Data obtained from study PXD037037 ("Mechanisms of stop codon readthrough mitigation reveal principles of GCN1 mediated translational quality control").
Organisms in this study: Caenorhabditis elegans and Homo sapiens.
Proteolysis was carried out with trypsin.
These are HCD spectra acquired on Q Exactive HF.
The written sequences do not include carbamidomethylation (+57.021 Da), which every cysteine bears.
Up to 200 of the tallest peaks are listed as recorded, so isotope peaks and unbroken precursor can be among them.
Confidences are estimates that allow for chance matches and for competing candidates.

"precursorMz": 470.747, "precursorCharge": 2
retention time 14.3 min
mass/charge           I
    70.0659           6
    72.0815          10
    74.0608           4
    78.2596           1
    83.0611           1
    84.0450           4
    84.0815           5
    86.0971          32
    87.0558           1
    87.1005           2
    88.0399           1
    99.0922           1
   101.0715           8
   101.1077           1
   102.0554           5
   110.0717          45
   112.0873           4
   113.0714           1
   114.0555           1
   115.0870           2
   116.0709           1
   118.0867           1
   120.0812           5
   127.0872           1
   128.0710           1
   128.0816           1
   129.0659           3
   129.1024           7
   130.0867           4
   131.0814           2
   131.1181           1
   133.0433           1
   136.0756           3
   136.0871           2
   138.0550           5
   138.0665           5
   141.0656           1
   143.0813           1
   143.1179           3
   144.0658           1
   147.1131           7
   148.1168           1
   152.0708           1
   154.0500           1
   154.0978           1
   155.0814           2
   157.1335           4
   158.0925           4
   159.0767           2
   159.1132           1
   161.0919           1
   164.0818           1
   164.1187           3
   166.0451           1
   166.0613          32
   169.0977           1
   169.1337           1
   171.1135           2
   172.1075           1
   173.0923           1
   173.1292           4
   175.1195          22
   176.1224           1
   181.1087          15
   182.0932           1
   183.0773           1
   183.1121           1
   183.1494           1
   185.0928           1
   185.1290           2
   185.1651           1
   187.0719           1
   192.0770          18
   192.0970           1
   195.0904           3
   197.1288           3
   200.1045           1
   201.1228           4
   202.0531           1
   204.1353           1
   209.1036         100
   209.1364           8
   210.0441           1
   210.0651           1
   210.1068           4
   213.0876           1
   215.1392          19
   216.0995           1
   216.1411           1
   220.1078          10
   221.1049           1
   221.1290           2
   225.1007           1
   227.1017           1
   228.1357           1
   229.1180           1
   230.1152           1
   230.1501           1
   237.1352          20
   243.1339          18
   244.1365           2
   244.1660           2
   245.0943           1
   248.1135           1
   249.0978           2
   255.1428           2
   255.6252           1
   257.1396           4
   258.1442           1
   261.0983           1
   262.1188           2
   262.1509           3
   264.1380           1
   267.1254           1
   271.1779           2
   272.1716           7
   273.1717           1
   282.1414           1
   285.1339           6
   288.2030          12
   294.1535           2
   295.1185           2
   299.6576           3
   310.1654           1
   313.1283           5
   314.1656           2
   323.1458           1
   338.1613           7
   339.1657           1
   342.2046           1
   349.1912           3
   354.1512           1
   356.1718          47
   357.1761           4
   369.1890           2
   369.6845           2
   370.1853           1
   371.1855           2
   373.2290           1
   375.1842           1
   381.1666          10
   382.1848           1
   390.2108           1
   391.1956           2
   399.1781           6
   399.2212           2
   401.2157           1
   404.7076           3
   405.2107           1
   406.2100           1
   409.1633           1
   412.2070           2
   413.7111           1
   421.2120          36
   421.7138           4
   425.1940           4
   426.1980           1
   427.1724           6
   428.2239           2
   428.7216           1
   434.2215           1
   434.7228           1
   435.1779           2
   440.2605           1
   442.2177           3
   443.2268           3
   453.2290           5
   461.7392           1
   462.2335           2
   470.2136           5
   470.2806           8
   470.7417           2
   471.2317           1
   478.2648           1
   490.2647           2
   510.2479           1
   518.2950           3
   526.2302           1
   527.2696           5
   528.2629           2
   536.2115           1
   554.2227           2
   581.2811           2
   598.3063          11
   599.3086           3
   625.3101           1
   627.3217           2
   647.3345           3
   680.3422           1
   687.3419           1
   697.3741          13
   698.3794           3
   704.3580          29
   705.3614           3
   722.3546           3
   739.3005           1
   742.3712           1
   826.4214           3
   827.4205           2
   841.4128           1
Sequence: VHGETELR (secure, 99%)
Chemical formula: C39H65N13O14; Matched intensity: 29%; Bonds covered: 6 of 7; Taxon: Caenorhabditis elegans; Neutral mass: 939.479 Da
Annotation:
mz,ion
72.0815,immonium V
74.0608,immonium T
84.0450,immonium E-H2O
86.0971,immonium L/I
87.1005,immonium L/I isotope
102.0554,immonium E
110.0717,immonium H
112.0873,immonium R-NH3
158.0925,y1-NH3
175.1195,y1
176.1224,y1 isotope
209.1364,a2
237.1352,b2
271.1779,y2-NH3
288.2030,y2
294.1535,b3
412.2070,y7-H2O++
421.2120,y7++
421.7138,y7++ isotope
461.7392,p-H2O++
462.2335,p-NH3++
518.2950,y4
647.3345,y5
704.3580,y6
705.3614,y6 isotope
841.4128,y7
Likely interfering peptide: LEVAQHSR [z=2] - b2 243.1339, y2 262.1509, b3 342.2046, y4 527.2696, y5 598.3063, y6 697.3741, y7 826.4214